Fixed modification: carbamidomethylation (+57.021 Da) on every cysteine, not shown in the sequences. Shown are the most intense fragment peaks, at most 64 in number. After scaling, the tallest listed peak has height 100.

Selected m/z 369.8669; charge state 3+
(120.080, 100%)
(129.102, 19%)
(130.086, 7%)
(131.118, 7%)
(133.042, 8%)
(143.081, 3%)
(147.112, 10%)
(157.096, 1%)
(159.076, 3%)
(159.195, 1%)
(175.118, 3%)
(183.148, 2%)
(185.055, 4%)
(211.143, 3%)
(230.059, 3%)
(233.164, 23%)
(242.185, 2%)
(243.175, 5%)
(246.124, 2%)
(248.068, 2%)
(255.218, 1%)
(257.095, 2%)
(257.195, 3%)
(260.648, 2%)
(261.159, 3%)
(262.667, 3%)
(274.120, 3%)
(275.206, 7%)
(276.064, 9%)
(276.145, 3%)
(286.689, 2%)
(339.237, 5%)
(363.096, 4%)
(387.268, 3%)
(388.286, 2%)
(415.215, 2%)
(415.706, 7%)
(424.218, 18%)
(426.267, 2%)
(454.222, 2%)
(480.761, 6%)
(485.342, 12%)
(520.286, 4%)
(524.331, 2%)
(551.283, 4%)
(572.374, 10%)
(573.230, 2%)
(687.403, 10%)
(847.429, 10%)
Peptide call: FLCDSPLKK 0.99
Calculated mass: 1106.5794 Da
Backbone bonds with an ion: 8 of 8
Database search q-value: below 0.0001
Protein: Arginyl-tRNA--protein transferase 1 (ate-1, P90914)
Order not fixed by the main ion series: none
Annotation: {"147.112": "y_1 +K", "275.206": "y_2 +K", "388.286": "y_3 +L", "485.342": "y_4 +P", "243.175": "y_4²⁺", "572.374": "y_5 +S", "286.689": "y_5²⁺", "687.403": "y_6 +D", "847.429": "y_7 +C", "424.218": "y_7²⁺", "480.761": "y_8²⁺ +L", "261.159": "b_2 +FL", "129.102": "y_1-H2O", "130.086": "y_1-NH3", "257.195": "y_2-H2O", "415.215": "y_7-H2O²⁺", "415.706": "y_7-NH3²⁺", "233.164": "a_2", "183.148": "PL-CO internal", "211.143": "PL internal", "242.185": "LK internal", "246.124": "LC-CO internal", "248.068": "CD-CO internal", "274.120": "LC internal", "276.064": "CD internal", "339.237": "PLK internal", "363.096": "CDS internal", "426.267": "SPLK internal", "120.080": "imm. F", "133.042": "imm. C(cam)"}

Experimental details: Species: Caenorhabditis elegans. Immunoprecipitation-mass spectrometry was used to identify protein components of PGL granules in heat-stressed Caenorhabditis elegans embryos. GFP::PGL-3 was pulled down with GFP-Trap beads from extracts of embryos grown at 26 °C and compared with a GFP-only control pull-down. Sample conditions: material: embryos; treatment: heat stress (26 °C); extract: GFP-Trap immunoprecipitation. Protease: trypsin. MS2 spectra: HCD, acquired on Orbitrap Exploris 480.